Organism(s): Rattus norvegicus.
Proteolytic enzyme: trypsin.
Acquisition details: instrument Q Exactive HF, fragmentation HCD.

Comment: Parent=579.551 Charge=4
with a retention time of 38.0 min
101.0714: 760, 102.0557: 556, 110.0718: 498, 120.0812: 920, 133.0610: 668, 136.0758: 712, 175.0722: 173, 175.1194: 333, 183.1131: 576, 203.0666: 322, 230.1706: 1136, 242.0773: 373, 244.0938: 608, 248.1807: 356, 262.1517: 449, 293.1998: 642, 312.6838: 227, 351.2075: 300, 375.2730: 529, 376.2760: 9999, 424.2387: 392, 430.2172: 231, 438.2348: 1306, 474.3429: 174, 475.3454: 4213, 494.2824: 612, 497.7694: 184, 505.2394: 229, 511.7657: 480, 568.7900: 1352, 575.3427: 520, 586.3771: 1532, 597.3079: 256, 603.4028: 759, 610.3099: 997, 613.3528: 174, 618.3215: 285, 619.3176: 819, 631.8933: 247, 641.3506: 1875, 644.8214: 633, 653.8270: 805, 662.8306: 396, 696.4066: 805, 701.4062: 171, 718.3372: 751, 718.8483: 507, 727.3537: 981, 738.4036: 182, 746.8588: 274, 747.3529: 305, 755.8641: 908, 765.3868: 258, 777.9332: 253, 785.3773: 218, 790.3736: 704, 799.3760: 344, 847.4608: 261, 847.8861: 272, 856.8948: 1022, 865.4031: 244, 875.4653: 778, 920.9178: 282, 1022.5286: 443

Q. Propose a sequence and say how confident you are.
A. [+229.1629]-TYFPHFNTSEGSDQVK[+229.1629], 0.99

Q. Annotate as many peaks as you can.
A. imm. Q at 101.0714, imm. E at 102.0557, imm. H at 110.0718, imm. F at 120.0812, imm. Y at 136.0758, int SD-CO at 175.0722, int SD at 203.0666, tag ion at 230.1706, int DQ at 244.0938, y4-NH3++ at 351.2075, y1 at 376.2760, b5++ at 438.2348, y2 at 475.3454, b2 at 494.2824, b6++ at 511.7657, b7++ at 568.7900, y3-NH3 at 586.3771, y3 at 603.4028, b8-H2O++ at 610.3099, a3 at 613.3528, b8++ at 619.3176, b3 at 641.3506, b9-H2O++ at 653.8270, b9++ at 662.8306, y4-NH3 at 701.4062, b10++ at 727.3537, b4 at 738.4036, b11-H2O++ at 746.8588, b11-NH3++ at 747.3529, b11++ at 755.8641, b12-H2O++ at 790.3736, b12++ at 799.3760, b13-H2O++ at 847.8861, b13++ at 856.8948, b5 at 875.4653, b14++ at 920.9178, b6 at 1022.5286